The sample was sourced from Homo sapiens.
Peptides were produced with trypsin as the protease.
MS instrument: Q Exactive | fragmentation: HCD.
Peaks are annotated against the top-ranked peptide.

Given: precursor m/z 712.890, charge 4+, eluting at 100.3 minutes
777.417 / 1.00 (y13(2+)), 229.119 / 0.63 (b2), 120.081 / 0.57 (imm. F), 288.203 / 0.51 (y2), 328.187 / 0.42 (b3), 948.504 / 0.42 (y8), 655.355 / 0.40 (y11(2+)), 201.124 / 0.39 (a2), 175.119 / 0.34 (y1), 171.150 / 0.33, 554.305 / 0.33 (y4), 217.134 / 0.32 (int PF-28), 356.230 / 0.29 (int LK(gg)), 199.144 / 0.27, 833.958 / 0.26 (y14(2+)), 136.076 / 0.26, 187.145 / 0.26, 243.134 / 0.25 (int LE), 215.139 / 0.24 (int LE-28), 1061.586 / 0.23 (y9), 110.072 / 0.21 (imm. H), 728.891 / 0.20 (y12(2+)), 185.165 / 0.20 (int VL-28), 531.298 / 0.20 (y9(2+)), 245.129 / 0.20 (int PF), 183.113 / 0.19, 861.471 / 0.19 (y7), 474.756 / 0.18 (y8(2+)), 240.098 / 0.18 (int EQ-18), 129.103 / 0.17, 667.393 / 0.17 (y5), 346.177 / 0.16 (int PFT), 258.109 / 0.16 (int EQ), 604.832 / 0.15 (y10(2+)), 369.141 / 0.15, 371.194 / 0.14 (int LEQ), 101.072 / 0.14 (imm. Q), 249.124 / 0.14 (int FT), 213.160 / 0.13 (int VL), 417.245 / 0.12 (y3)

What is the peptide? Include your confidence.
LDVLEQELK(gg)LPFTFLSGHIHELR
Match probability: 99%
Other contenders: none

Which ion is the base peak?
That peak, m/z 777.417, is y13(2+): the last 13 residues (PFTFLSGHIHELR), charge 2+.

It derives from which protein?
Intermembrane lipid transfer protein VPS13B (VPS13B, Q7Z7G8), residues 44 to 66.

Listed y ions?
y1, y2, y3, y4, y5, y7, y8, y9, y10, y11, y12, y13 and y14.

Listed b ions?
b2 and b3.